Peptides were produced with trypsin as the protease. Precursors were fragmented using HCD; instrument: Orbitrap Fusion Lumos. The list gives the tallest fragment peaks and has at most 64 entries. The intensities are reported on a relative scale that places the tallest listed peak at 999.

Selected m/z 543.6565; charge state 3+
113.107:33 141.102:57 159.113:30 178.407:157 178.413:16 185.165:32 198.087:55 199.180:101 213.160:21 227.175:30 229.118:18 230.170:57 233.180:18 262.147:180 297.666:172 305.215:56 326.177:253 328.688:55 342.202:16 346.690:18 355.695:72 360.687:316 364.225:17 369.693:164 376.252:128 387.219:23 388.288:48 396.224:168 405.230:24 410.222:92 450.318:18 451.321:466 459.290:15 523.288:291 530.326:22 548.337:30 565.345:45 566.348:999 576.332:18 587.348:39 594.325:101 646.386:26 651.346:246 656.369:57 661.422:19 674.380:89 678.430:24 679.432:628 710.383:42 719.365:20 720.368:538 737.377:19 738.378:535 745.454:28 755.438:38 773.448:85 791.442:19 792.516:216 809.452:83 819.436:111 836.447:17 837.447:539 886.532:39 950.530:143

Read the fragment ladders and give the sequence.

The precursor has m/z 543.6565 and charge 3+, which gives a neutral mass of 1627.948 Da.

We read the y series from the C-terminus, starting from water plus a proton (19.018):
y1 451.321: +432.303 = K(+304.21)
y2 566.348: +115.027 = D
y3 679.432: +113.084 = L/I
y4 792.516: +113.084 = L/I
Whole peptide (MH+) minus the last y ion: 836.44 = a gap that this step does not resolve

Here is the b series, read from the N-terminus and starting from a proton (1.007):
b1 376.252: +375.245 = A with the terminal +304.21
b2 523.288: +147.036 = M(+15.99)
b3 594.325: +71.037 = A
b4 651.346: +57.021 = G
b5 738.378: +87.032 = S
b6 837.447: +99.069 = V
b7 950.530: +113.083 = L/I
Remainder from the last b ion to MH+ minus water: 660.41 = a gap that this step does not resolve

Answer: the peptide is (tmtpro)-AM(ox)AGSVLLDK(tmtpro), with calculated mass 1627.946 Da. Caveat: nothing in these steps tells L from I.

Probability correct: 99%
Annotation:
int VL-CO: 185.17
int LL-CO: 199.18
int VL: 213.16
int LL: 227.18
int LD: 229.12
intact tag: 305.22
int LLD: 342.20
b(1): 376.25
y(1): 451.32
b(2)-CH4SO: 459.29
b(2): 523.29
b(3)-CH4SO: 530.33
y(2)-H2O: 548.34
y(2): 566.35
b(4)-CH4SO: 587.35
b(3): 594.33
b(4): 651.35
y(3)-H2O: 661.42
b(5)-CH4SO: 674.38
y(3): 679.43
a(5): 710.38
b(5)-H2O: 720.37
b(5): 738.38
b(6)-CH4SO: 773.45
y(4): 792.52
a(6): 809.45
b(6)-H2O: 819.44
b(6): 837.45
b(7)-CH4SO: 886.53
b(7): 950.53